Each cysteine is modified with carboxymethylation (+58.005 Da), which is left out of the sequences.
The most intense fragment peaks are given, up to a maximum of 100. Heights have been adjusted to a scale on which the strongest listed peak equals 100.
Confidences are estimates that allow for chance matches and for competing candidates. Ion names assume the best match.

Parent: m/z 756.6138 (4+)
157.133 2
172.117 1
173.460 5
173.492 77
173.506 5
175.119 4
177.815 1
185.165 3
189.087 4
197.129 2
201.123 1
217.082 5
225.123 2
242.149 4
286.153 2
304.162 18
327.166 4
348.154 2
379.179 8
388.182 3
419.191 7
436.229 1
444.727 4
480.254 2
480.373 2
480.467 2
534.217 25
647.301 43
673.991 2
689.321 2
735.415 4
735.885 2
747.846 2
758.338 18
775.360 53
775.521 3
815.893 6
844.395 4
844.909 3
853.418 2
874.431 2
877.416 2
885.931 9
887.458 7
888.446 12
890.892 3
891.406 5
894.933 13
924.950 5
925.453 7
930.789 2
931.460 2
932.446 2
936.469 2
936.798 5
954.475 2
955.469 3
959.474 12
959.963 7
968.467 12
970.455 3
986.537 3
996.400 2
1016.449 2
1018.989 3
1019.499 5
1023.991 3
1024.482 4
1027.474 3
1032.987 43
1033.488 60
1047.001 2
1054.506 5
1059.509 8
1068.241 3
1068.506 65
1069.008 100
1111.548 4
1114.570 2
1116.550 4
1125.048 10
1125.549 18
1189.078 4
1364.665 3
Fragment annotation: 175.119 = y1 | 189.087 = a2 | 217.082 = b2 | 242.149 = IQ internal | 286.153 = y2-18 | 304.162 = y2 | 348.154 = FEA internal | 379.179 = y6-18(2+) | 388.182 = y6(2+) | 419.191 = y3 | 444.727 = y7(2+) | 534.217 = y4 | 647.301 = y5 | 758.338 = y6-17 | 775.360 = y6 | 815.893 = b15(2+) | 844.395 = b16(2+) | 885.931 = b17-18(2+) | 887.458 = b9 | 888.446 = y7 | 894.933 = b17(2+) | 936.469 = y25(3+) | 936.798 = y25(3+) iso1 | 959.474 = y8 | 959.963 = b18-17(2+) | 968.467 = b18(2+) | 986.537 = b10 | 1023.991 = b19-18(2+) | 1024.482 = b19-17(2+) | 1032.987 = b19(2+) | 1033.488 = b19(2+) iso1 | 1059.509 = b20-18(2+) | 1068.506 = b20(2+) | 1069.008 = y18(2+) | 1114.570 = b11 | 1116.550 = b21-17(2+) | 1125.048 = b21(2+) | 1125.549 = b21(2+) iso1 | 1189.078 = b22(2+) | 1364.665 = b13
Likeliest peptide: SETGTRVGVVQYSHEGTFEAIQLDDER, 99%
Formula: C128H199N37O48
Error: -0.2 ppm
Explained intensity: 76%
Neutral mass: 3022.426 Da
Order not shown by the fragments: S1-E2, T3-V9, Y12-S13, H14-E15

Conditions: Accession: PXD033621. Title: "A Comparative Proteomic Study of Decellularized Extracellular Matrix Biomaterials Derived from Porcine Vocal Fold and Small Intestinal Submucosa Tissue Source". This sample is of Sus scrofa origin. Protease for the digest: trypsin. The instrument used was Orbitrap Fusion.